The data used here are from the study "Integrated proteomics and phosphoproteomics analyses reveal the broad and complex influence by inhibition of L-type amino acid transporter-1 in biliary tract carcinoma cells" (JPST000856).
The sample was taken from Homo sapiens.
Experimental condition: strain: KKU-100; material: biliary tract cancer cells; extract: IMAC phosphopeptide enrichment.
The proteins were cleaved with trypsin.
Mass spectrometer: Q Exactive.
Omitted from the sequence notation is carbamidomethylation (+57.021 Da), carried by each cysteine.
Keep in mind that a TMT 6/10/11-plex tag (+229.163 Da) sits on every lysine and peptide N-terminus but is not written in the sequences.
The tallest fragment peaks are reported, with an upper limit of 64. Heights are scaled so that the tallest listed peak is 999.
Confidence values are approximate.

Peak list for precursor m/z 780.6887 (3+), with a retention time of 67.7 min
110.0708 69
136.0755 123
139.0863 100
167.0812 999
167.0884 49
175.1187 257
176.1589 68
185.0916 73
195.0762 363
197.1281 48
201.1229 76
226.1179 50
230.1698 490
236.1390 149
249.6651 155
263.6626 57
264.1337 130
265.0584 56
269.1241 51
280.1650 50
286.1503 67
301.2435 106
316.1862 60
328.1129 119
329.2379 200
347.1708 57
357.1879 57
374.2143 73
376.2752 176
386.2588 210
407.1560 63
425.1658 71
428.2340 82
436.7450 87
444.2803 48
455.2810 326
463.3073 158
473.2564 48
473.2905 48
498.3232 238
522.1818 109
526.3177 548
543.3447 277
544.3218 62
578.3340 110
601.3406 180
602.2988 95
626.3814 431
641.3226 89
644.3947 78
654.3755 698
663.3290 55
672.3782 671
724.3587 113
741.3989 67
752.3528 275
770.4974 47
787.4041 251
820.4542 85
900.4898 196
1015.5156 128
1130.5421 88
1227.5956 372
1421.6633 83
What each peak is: 175.1187 [y1] | 374.2143 [y3] | 544.3218 [y5] | 601.3406 [y6] | 672.3782 [y7] | 787.4041 [y8] | 900.4898 [y9] | 1015.5156 [y10] | 1130.5421 [y11] | 1227.5956 [y12] | 329.2379 [b1] | 386.2588 [b2] | 752.3528 [b5] | 286.1503 [y2-17] | 357.1879 [y3-17] | 455.2810 [b3-98] | 526.3177 [b4-98] | 654.3755 [b5-98] | 301.2435 [a1] | 724.3587 [a5] | 226.1179 [int QP] | 265.0584 [int PS[Phospho]] | 328.1129 [int PDD] | 425.1658 [int PPDD] | 230.1698 [whole tag]
Shortlist:
  VGS[Phospho]AQPS[Phospho]PPDDLDAGGLAQR	99%
Chemical formula: C89[13C]4H153N26[15N]O39P2 | Error: +1.9 ppm | Intensity explained: 52% | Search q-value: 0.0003 | Organism: Homo sapiens